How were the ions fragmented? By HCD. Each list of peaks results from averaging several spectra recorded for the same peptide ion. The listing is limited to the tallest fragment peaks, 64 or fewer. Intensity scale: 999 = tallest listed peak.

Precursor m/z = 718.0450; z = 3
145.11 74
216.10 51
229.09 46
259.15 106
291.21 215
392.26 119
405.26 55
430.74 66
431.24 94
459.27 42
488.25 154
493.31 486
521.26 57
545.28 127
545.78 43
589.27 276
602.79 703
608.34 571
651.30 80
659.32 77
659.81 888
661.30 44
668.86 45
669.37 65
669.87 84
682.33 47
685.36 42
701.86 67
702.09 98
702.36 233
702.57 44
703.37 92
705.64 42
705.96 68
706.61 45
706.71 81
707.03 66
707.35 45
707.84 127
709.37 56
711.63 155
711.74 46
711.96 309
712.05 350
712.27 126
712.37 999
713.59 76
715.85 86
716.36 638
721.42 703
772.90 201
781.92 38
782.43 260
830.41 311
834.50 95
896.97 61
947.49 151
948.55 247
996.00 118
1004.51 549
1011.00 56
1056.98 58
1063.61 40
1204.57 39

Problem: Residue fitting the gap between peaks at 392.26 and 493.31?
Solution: The step is 101.05; threonine (T) has residue mass 101.05 and matches it.

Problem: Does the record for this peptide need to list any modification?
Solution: Yes, it has an iTRAQ 4-plex tag on the N-terminus, an iTRAQ 4-plex tag on K5 and an iTRAQ 4-plex tag on K15.

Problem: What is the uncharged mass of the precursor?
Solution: With 1.00728 as the proton mass, (m/z − 1.00728) × 3 = 2151.113 Da.

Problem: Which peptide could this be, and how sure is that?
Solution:
  [+144.1021]-NTNDK[+144.1021]NNDNIIDTTK[+144.1021] - 0.99

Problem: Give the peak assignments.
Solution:
145.11 whole tag
216.10 internal-TN
229.09 internal-NN
259.15 b1
291.21 y1
392.26 y2
431.24 b5++
488.25 b6++
493.31 y3
545.28 b7++
545.78 b7++ iso1
589.27 b4
602.79 b8++
608.34 y4
651.30 b9-NH3++
659.81 b9++
707.35 b10-H2O++
707.84 b10-NH3++
712.37 prec-NH3+++
716.36 b10++
721.42 y5
772.90 b11++
782.43 y11++
830.41 b12++
834.50 y6
896.97 y13++
947.49 y14++
948.55 y7
1204.57 b8

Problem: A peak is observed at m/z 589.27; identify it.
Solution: m/z 589.27 represents b4, namely the first 4 residues (NTND), charge 1+.